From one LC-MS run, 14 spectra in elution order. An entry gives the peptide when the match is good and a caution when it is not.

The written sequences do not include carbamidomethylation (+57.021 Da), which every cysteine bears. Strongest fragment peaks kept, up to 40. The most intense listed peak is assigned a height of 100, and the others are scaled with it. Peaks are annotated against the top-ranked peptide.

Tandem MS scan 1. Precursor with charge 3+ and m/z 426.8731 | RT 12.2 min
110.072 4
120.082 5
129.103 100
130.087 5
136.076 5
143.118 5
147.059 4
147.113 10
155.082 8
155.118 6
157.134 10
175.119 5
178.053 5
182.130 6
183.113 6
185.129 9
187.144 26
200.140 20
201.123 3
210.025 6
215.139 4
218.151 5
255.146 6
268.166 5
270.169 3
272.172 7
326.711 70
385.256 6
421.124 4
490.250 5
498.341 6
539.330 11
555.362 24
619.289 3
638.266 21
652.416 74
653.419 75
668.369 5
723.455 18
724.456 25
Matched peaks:
147.11  y1+
490.25  y4+
619.29  y5+
129.10  y1-H2O+
130.09  y1-NH3+
Peptide: KDEVSTEDLDK [probable]
Calculated monoisotopic mass: 1277.5987 Da
Matched intensity: 20%

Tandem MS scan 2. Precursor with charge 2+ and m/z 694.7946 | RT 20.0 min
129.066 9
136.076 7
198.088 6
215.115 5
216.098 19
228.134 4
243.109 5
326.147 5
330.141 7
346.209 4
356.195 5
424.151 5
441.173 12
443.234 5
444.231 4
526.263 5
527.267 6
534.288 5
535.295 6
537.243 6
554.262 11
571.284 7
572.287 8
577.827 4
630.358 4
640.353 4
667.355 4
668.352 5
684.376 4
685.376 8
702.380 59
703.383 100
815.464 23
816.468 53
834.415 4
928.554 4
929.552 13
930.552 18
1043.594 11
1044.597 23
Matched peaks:
630.36  y6+
834.42  y8+
136.08  Imm-Y
Peptide: YDEM(+15.99)GM(+15.99)VDAVAR [uncertain]
Likely also present: GASQNIIPASTGAAK (2+), giving b2+ 129.07, b3+ 216.10, y4+ 346.21, y6+ 534.29, b6+ 571.28, y8+ 702.38, y9+ 815.46

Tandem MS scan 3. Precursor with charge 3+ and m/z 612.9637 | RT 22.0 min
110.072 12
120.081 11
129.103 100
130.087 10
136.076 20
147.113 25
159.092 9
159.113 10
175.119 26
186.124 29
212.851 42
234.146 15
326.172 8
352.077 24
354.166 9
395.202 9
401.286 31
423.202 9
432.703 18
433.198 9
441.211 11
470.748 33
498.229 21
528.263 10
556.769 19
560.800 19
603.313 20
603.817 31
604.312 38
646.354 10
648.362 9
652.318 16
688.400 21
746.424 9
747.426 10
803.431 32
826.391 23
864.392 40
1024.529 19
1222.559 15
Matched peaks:
147.11  y1+
234.15  y2+
652.32  y6+
864.39  y8+
432.70  y8++
1222.56  y11+
826.39  y14++
186.12  b2+
129.10  y1-H2O+
130.09  y1-NH3+
433.20  y4-NH3+
120.08  Imm-F
159.09  Imm-W
Peptide: GKWDKPFNPDTTSESK [probable]
Calculated monoisotopic mass: 1835.8690 Da
Matched intensity: 38%

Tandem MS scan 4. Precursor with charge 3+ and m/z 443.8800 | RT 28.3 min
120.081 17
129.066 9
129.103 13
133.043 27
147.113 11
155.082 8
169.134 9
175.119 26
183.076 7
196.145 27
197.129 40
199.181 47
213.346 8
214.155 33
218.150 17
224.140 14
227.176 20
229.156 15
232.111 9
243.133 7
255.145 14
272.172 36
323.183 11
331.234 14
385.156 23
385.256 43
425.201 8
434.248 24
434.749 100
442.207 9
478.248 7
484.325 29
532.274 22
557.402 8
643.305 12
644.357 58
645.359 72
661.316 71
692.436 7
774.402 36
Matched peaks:
147.11  y1+
129.10  y1-H2O+
442.21  y8-H2O++
133.04  Imm-C(cam)
Peptide: EWIECSHAIGK [uncertain]

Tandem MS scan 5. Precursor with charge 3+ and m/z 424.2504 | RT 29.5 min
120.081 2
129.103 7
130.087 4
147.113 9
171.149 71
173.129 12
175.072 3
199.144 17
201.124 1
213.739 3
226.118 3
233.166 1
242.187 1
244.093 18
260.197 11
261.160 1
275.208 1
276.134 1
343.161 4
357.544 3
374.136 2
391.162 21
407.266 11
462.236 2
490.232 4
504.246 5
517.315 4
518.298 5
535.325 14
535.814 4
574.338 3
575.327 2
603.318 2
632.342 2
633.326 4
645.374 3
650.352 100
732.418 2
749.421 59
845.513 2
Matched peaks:
147.11  y1+
275.21  y2+
845.51  y7+
535.81  y9++
357.54  y9+++
201.12  b2+
129.10  y1-H2O+
130.09  y1-NH3+
173.13  a2+
Peptide: SLPQLSEQIKK [probable]
Calculated monoisotopic mass: 1269.7293 Da
Matched intensity: 10%
Likely also present: VVDQFLK (2+), giving b2+ 199.14, y2+ 260.20, y3+ 407.27, y4+ 535.33, y5+ 650.35, y6+ 749.42

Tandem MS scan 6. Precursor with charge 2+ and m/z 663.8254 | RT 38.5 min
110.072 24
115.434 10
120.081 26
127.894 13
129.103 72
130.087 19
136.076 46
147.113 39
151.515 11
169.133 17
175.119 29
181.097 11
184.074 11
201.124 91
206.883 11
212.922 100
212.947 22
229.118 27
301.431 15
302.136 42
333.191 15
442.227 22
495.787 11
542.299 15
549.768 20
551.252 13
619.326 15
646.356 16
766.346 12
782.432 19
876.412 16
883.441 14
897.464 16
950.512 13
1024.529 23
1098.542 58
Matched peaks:
147.11  y1+
333.19  y2+
782.43  y7+
897.46  y8+
1098.54  y11+
549.77  y11++
229.12  b2+
129.10  y1-H2O+
130.09  y1-NH3+
201.12  a2+
110.07  Imm-H
Peptide: DIGGSDAGLAHWK [probable]
Calculated monoisotopic mass: 1325.6364 Da
Matched intensity: 43%

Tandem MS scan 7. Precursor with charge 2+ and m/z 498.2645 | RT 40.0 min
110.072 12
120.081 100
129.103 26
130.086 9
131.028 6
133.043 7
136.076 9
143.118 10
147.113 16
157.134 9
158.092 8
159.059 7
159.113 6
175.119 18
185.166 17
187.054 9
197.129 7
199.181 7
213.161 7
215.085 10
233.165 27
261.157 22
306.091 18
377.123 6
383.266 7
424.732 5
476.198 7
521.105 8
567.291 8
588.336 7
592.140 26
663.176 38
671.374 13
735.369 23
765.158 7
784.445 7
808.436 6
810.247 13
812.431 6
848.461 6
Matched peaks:
147.11  y1+
588.34  y5+
848.46  y7+
424.73  y7++
261.16  b2+
735.37  b6+
129.10  y1-H2O+
130.09  y1-NH3+
671.37  y6-CH4SO+
233.17  a2+
120.08  Imm-F
Peptide: FLM(+15.99)DLVNK [secure]
Calculated monoisotopic mass: 994.5158 Da
Matched intensity: 45%

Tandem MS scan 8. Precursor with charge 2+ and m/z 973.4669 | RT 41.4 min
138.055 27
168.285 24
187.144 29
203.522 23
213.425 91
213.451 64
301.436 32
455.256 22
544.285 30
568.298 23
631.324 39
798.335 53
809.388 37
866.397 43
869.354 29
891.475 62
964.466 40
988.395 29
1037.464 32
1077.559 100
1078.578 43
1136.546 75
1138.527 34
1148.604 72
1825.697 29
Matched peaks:
544.29  y5+
631.32  y6+
891.48  y8+
1077.56  y10+
1148.60  y11+
866.40  y16++
798.34  b7+
869.35  b8+
1037.46  b10-H2O+
187.14  a2+
964.47  p-H2O++
Peptide: TIDSDEHASVFLSNGPTR [probable]
Calculated monoisotopic mass: 1944.9177 Da
Matched intensity: 49%

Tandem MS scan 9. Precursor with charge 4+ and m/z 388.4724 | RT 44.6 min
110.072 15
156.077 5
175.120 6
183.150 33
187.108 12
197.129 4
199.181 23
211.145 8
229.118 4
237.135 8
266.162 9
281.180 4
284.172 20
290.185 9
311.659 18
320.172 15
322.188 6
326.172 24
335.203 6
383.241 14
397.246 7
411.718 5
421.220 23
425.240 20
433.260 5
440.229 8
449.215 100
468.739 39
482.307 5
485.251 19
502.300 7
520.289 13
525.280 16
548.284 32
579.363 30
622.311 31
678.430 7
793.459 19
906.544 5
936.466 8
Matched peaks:
284.17  y2+
383.24  y3+
482.31  y4+
579.36  y5+
290.19  y5++
678.43  y6+
793.46  y7+
906.54  y8+
502.30  y9++
335.20  y9+++
320.17  b2+
449.22  b3+
548.28  b4+
266.16  y2-H2O+
421.22  a3+
520.29  a4+
183.15  internal PI-CO
197.13  internal VP
211.15  internal PI
229.12  internal EV
237.14  internal VH
326.17  internal EVP
425.24  internal VPID
433.26  internal PVVH
110.07  Imm-H
Peptide: RYEVPIDVPVVHK [secure]
Calculated monoisotopic mass: 1549.8617 Da
Matched intensity: 68%

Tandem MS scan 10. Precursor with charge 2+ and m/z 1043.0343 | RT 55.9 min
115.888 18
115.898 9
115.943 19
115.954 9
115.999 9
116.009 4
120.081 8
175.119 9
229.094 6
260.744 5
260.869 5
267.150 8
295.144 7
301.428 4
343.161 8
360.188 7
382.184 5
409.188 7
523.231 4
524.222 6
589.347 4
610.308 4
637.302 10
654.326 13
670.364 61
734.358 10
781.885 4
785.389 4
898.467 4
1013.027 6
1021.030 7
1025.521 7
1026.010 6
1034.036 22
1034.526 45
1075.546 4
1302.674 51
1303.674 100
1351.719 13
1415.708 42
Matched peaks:
175.12  y1+
670.36  y6+
785.39  y7+
898.47  y8+
1351.72  y12+
734.36  b7+
1415.71  b13+
382.18  y3-NH3+
1034.04  p-H2O++
1034.53  p-NH3++
120.08  Imm-F
Peptide: FSTGANRPGIWIDTGIHSR [uncertain]; or FSTGANRPGIWIDTGLHSR [uncertain]
These differ only by I and L, which have the same mass.

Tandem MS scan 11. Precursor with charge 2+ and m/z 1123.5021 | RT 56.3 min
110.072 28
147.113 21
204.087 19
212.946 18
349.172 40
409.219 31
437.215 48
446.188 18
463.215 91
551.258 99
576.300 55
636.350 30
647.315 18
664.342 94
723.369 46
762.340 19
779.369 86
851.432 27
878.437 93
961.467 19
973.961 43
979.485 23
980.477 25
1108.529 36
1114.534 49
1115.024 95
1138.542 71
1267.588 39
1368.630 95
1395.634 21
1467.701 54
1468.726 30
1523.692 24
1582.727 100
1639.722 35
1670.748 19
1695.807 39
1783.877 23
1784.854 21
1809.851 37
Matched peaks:
147.11  y1+
1639.72  y13+
110.07  Imm-H
Peptide: ICGYLPEHYEDTCNTFVK [uncertain]

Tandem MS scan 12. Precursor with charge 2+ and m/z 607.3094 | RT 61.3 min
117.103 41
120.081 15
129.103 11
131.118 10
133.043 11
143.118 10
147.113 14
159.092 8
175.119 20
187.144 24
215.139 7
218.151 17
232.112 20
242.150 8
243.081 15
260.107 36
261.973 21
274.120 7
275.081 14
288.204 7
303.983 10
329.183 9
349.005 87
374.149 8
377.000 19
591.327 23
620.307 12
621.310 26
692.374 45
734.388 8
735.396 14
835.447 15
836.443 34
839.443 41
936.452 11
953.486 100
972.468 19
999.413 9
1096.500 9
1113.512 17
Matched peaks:
147.11  y1+
972.47  y8+
242.15  b2+
329.18  b3+
129.10  y1-H2O+
120.08  Imm-F
Peptide: LQSFFDESLK [probable]
Calculated monoisotopic mass: 1212.6027 Da
Matched intensity: 9%

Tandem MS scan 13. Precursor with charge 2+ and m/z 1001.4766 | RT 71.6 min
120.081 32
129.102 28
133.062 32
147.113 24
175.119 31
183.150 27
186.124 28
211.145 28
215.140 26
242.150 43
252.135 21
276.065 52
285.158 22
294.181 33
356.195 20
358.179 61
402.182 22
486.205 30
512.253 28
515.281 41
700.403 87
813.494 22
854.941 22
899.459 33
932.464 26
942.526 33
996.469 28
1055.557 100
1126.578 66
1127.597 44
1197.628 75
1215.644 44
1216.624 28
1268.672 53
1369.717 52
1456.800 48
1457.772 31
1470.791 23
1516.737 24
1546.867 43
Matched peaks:
147.11  y1+
294.18  y2+
899.46  y7+
1055.56  y9+
1126.58  y10+
1197.63  y11+
1268.67  y12+
1369.72  y13+
1516.74  y14+
276.07  b2+
486.21  b4+
129.10  y1-H2O+
854.94  y16-H2O++
358.18  internal PLM(+15.99)
120.08  Imm-F
Peptide: DCPLM(+15.99)TAAAGVNTYNIFK [secure]
Calculated monoisotopic mass: 2000.9336 Da
Matched intensity: 45%

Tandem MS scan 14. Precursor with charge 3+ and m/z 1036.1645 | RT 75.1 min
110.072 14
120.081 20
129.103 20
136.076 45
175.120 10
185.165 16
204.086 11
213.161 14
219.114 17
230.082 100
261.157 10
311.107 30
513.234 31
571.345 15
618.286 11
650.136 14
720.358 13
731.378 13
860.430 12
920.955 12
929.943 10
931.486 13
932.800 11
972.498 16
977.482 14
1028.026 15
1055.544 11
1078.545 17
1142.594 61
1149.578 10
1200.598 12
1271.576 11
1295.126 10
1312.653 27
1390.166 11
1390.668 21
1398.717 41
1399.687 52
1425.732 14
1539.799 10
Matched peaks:
261.16  y2+
618.29  y5+
731.38  y6+
931.49  y8+
1078.55  y9+
1149.58  y10+
1312.65  y11+
1425.73  y12+
1142.59  y19++
1398.72  y24++
932.80  y24+++
311.11  b2+
129.10  y1-H2O+
1390.17  y24-NH3++
219.11  internal AF
513.23  internal PSNVD
110.07  Imm-H
120.08  Imm-F
136.08  Imm-Y
1390.67  y24-NH3++ 13C
Peptide: YM(+15.99)PSNVDPHLCTHLIYAFSIINNENK [probable]
Calculated monoisotopic mass: 3105.4688 Da
Matched intensity: 54%

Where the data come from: The analysed material came from Danio rerio. GI tract homogenized in 1% SDS with sonication; proteins run ~2 cm into 12% SDS-PAGE, in-gel reduction, alkylation and trypsin digestion; peptides extracted with formic acid/acetonitrile; label-free LC-MS/MS on Q Exactive HF. Enzyme: trypsin. Measured on Q Exactive HF (HCD).